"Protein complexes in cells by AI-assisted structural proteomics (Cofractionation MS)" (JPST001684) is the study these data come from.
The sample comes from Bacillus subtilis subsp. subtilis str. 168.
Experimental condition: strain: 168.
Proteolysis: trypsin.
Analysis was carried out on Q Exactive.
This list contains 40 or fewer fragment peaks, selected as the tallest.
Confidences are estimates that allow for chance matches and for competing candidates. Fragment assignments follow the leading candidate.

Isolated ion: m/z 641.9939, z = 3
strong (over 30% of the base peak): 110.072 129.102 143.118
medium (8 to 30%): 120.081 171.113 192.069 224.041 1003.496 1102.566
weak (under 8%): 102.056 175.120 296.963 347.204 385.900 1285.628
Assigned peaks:
175.120 → y1 +R
347.204 → y3 +TA
1003.496 → y9
1102.566 → y10 +V
171.113 → b2 +GI
143.118 → a2
102.056 → imm. E
110.072 → imm. H
120.081 → imm. F
Putative peptide: GITGENLHVDSGFHITAR
Probability correct: 0.90
Modified residues: none; Formula: C83H130N26O27; Calculated mass: 1922.9599 Da; Backbone bonds with an ion: 5 of 17; Organism: Bacillus subtilis; Observed mass: 1922.960 Da